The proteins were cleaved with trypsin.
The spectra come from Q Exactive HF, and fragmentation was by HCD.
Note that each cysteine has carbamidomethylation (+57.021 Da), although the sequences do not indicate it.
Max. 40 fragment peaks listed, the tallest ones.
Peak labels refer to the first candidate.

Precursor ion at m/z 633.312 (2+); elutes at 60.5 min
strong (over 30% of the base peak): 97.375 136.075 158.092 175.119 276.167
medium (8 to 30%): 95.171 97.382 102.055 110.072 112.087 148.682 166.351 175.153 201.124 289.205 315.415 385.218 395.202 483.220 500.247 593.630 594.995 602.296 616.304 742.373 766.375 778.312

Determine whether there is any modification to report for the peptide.
No, nothing to report.

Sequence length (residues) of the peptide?
The peptide is 10 residues long.

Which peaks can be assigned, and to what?
mz,ion
102.055,imm. E
112.087,imm. R-NH3
136.075,imm. Y
158.092,y(1)-NH3
175.119,y(1)
385.218,b(3)
395.202,y(3)
483.220,b(4)-NH3
500.247,b(4)
742.373,b(6)
766.375,y(6)

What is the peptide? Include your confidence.
RLDDIEEGYR
Match confidence: very strong
Close rivals: none close

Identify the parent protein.
Flagellar associated protein (CHLRE_09g387689v5, A0A2K3DDV4), residues 524 to 533.

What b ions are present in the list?
b3, b4 and b6.

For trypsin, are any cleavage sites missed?
1, on the C-terminal side of R1.

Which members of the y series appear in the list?
y1, y3 and y6.